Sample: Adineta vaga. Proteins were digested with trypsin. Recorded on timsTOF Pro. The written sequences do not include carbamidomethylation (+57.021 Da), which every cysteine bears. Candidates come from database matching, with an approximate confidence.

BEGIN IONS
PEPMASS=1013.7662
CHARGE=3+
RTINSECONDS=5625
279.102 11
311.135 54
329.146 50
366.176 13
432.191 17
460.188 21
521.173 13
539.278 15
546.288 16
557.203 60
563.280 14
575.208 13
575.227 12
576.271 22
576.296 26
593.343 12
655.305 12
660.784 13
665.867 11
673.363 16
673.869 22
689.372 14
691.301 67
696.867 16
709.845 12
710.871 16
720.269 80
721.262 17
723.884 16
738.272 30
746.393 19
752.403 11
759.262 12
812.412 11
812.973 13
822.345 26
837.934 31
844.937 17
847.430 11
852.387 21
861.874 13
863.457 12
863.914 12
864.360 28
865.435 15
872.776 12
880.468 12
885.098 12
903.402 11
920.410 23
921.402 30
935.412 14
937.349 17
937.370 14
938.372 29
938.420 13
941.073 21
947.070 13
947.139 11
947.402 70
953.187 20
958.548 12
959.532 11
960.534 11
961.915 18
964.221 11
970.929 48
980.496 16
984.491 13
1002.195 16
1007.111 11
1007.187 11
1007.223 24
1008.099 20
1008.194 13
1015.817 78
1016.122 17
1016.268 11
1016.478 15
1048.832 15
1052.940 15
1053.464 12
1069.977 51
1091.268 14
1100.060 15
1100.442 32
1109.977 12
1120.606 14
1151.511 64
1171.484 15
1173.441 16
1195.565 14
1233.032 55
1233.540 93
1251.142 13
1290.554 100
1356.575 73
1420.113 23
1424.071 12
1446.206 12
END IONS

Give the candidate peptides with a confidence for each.
EAQMDYYDAILHVGDFAYDMDADQSR, high, 99%

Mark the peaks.
311.135: b(3)-H2O | 329.146: b(3) | 432.191: a(4) | 460.188: b(4) | 557.203: b(5)-H2O | 575.208: b(5) | 576.271: y(5) | 691.301: y(6) | 720.269: b(6)-H2O | 721.262: b(6)-NH3 | 738.272: b(6) | 822.345: y(7) | 852.387: b(15)-H2O^2 | 920.410: y(16)^2 | 937.370: y(8) | 947.070: y(24)^3 | 961.915: b(17)-NH3^2 | 1008.099: precursor-NH3^3 | 1069.977: y(19)^2 | 1100.442: y(9) | 1151.511: y(20)^2 | 1171.484: y(10) | 1233.032: y(21)^2 | 1233.540: y(21)^2+i | 1290.554: y(22)^2 | 1420.113: y(24)^2 | 1424.071: b(25)-H2O^2